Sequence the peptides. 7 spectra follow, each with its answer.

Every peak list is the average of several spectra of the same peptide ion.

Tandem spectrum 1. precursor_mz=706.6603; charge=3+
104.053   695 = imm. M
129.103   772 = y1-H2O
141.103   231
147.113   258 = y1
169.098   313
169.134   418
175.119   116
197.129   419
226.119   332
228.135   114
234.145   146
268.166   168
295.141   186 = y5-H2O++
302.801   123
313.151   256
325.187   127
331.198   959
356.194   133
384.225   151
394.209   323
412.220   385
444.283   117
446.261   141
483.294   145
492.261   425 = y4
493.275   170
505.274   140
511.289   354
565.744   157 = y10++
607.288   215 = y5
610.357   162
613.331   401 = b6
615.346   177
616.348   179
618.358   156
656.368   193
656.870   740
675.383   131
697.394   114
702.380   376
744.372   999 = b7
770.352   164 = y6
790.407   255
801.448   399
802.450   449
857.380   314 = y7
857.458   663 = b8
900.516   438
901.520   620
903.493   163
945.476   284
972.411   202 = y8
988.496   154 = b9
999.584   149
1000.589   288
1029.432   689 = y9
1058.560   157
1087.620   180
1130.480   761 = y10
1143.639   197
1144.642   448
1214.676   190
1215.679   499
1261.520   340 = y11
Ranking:
- KQAVDAMLMTGDSYDC[Carbamidomethyl]GKK | near certain, 99%
Calculated monoisotopic mass: 2116.9591 Da | Share of listed intensity explained: 37% | Bond coverage: 11 of 18 | Order not shown by the fragments: K1-A6, C16-K18

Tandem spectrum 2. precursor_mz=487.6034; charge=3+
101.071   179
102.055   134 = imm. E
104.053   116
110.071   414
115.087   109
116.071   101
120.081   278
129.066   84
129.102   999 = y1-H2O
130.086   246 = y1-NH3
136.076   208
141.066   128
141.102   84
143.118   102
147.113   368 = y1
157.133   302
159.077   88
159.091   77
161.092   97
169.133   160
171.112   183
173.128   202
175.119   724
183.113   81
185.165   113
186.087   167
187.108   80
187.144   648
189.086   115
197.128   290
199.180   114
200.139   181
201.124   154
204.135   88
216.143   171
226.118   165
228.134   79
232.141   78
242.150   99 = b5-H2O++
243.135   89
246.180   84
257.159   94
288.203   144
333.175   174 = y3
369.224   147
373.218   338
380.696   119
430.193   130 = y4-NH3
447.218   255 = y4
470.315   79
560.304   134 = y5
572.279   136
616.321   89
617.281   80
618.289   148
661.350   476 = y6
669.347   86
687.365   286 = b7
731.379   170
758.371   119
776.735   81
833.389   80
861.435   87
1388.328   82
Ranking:
- KTIASN[Deamidated]AITINGEK | near certain, 99%
Calculated monoisotopic mass: 1459.7882 Da | Share of listed intensity explained: 28% | Bond coverage: 6 of 13 | Order not shown by the fragments: K1-A7, G12-E13

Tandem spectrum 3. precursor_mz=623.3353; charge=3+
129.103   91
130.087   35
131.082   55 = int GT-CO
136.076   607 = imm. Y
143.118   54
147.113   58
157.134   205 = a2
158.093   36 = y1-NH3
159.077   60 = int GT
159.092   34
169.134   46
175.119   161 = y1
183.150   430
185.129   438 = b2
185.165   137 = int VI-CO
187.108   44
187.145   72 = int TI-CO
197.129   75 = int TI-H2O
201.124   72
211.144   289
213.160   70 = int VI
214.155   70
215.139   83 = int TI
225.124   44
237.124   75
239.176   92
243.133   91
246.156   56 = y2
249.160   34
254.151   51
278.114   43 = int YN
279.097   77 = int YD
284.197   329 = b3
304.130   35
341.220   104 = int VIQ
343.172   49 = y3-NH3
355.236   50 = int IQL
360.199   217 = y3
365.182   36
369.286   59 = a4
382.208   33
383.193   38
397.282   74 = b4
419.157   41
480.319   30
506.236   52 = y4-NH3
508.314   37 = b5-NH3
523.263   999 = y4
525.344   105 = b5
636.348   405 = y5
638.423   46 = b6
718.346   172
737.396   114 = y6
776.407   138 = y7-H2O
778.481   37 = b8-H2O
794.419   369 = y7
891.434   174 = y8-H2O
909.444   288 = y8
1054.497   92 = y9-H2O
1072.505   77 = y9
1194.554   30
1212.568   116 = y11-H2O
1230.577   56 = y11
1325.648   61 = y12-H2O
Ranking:
- LAVIQLGTYDGTIYNAR | near certain, 99%
Calculated monoisotopic mass: 1866.9840 Da | Share of listed intensity explained: 75% | Bond coverage: 14 of 16 | Order not shown by the fragments: L1-A2, G7-T8

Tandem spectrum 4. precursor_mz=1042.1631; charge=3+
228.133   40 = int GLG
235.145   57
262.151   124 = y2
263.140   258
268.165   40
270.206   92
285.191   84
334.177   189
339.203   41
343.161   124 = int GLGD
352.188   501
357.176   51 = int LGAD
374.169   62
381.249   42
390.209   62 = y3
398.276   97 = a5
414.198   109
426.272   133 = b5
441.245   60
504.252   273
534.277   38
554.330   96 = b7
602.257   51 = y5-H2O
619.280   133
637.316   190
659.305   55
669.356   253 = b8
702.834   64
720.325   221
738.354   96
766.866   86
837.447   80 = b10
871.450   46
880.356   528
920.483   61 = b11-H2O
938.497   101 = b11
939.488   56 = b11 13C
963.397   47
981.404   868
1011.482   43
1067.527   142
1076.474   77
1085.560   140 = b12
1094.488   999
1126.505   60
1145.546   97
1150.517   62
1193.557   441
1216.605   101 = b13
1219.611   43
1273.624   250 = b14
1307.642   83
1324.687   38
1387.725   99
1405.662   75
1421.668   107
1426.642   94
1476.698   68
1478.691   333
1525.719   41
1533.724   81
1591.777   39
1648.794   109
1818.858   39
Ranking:
- LGAALGADPATFMGMAGLGDLVLTC[Carbamidomethyl]TDN[Deamidated]QSR | very likely, 85%
- LGAALGADPATFMGMAGLGDLVLTC[Carbamidomethyl]TDNQSR[Deamidated] | long shot, 5%
The fragments leave the site open.
Calculated monoisotopic mass: 3123.4675 Da | Share of listed intensity explained: 20% | Bond coverage: 10 of 30 | Order not shown by the fragments: L1-L5, G6-A7, P9-A10, M15-N28, S30-R31

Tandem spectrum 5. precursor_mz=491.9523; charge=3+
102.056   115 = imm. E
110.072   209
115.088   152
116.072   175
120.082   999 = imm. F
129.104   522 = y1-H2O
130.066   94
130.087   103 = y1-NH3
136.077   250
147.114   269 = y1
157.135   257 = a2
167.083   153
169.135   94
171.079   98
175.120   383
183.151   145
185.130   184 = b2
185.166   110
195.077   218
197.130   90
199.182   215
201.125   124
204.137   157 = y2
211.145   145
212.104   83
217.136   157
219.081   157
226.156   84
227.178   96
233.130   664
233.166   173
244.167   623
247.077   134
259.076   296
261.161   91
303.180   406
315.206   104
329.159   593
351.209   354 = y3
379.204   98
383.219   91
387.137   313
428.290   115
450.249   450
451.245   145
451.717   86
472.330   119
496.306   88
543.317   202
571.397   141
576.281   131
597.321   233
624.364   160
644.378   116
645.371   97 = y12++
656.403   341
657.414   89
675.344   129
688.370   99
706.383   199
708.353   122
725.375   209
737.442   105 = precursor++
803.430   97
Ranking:
- LAAALGQIEKQFGK | very likely, 90%
Calculated monoisotopic mass: 1472.8351 Da | Share of listed intensity explained: 24% | Bond coverage: 4 of 13 | Order not shown by the fragments: L1-A2, A3-Q11

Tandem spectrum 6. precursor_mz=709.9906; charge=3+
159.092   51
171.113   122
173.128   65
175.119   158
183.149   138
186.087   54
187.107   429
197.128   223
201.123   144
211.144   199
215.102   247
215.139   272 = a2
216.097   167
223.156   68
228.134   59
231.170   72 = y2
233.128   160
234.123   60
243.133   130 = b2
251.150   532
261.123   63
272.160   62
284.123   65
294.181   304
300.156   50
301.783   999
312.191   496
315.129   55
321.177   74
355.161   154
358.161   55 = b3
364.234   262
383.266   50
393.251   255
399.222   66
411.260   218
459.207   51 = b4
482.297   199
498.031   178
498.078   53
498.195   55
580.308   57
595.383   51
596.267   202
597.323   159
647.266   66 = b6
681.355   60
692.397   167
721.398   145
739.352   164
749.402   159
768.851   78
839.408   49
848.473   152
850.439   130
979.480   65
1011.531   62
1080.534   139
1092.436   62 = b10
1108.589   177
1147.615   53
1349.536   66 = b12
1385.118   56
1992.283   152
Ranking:
- LEDTGMGEQMQEYAVSQVL | very likely, 90%
Calculated monoisotopic mass: 2126.9500 Da | Share of listed intensity explained: 8% | Bond coverage: 7 of 18 | Order not shown by the fragments: L1-E2, G5-M6, G7-M10, Q11-E12, Y13-Q17, V18-L19

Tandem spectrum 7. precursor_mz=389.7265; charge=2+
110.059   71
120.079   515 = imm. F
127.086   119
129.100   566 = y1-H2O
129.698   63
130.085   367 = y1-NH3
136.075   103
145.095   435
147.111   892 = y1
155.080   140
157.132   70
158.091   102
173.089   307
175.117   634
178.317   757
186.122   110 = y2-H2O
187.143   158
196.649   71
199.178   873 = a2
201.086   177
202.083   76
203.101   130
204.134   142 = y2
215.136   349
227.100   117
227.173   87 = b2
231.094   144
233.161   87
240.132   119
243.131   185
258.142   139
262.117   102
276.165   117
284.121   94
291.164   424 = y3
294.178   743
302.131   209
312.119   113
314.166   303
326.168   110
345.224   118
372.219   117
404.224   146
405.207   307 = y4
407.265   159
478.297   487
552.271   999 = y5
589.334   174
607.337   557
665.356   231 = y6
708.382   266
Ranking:
- LIFNSGK | near certain, 99%
Calculated monoisotopic mass: 777.4385 Da | Share of listed intensity explained: 40% | Bond coverage: 6 of 6 | Order not shown by the fragments: none

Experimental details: The biological source of the sample is Escherichia coli. Fragmented using HCD.